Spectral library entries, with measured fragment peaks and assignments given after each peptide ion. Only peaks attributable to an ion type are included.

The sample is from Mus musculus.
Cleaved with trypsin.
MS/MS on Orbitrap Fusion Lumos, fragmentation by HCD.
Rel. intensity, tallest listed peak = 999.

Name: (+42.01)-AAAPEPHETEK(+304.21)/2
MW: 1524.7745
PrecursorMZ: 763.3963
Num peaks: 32
157.097 68 a2
185.092 800 b2
199.108 144 internal PE-CO
207.124 136 internal PH-CO
227.103 288 internal PE
228.134 49 a3
235.119 689 internal PH
256.129 417 b3
267.108 67 internal HE
305.214 71 whole tag
364.163 222 internal EPH
451.320 466 y1
461.214 100 internal PEPH
465.209 66 internal PHET
465.255 80 y5-H2O++
474.260 517 y5++
513.780 193 y6-H2O++
522.786 999 y6++
578.302 92 y7-H2O++
580.362 278 y2
590.253 66 internal PEPHE
594.251 86 internal PHETE
635.836 280 y8++
663.399 51 y3-H2O
671.353 90 y9++
681.410 659 y3
716.337 87 b7
792.443 137 y4-H2O
810.453 700 y4
947.513 250 y5
1044.567 546 y6
1270.658 127 y8
Reliability: secure

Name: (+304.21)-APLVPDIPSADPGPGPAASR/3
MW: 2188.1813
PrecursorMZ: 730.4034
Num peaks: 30
155.082 32 internal PG
157.097 31 internal PS-CO
167.081 41 internal PS-H2O
175.119 53 y1
185.092 110 internal PS
212.103 72 internal GPG
213.087 394 internal PD
238.118 54 internal PSA-H2O
256.129 48 internal PSA
280.165 45 internal IPS-H2O
298.176 77 internal IPS
305.214 71 whole tag
326.171 72 internal PDI
348.257 66 a1
371.155 192 internal PSAD
376.251 408 b1
405.217 55 y9++
558.298 33 y6
558.394 66 a3
586.389 401 b3
655.353 72 y7
657.462 86 a4
685.457 575 b4
712.374 70 y8
809.427 999 y9
897.540 141 b6
924.449 32 y10
1010.617 52 b7
1179.575 174 y13
1180.576 179 y13 iso1
Reliability: secure